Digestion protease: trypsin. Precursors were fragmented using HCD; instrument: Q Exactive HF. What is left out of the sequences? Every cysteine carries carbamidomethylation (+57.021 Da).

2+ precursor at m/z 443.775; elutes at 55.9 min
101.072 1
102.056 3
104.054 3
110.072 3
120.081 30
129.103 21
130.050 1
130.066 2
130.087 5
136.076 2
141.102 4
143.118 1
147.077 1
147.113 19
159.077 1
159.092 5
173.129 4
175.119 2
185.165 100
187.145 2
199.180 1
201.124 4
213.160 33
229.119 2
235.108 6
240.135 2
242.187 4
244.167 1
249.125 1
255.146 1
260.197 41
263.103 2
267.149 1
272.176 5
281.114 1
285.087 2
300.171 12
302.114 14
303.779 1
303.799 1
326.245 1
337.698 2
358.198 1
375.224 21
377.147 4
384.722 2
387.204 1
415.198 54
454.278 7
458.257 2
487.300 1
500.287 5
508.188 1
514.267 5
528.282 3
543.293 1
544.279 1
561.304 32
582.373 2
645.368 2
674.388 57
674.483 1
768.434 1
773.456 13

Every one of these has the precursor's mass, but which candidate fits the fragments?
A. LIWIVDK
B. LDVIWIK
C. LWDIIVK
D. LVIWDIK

Answer: D
How many b and y ions does each candidate match? 2 for A, 4 for B, 5 for C and 9 for D.

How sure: 99%
What each peak is:
* 185.165 = a2
* 674.388 = y5
* 415.198 = internal IWD
* 260.197 = y2
* 213.160 = b2
* 561.304 = y4
* 129.103 = y1-18
* 375.224 = y3
* 147.113 = y1
* 302.114 = internal WD
* 773.456 = y6
* 300.171 = internal IW
* 130.087 = y1-17
* 272.176 = internal IW-28
* 159.092 = imm. W
* 514.267 = internal VIWD
* 201.124 = internal DI-28
* 242.187 = y2-18
* 528.282 = internal IWDI
* 337.698 = y5^2
* 229.119 = internal DI
* 544.279 = y4-17
* 543.293 = y4-18
* 358.198 = y3-17
* 326.245 = b3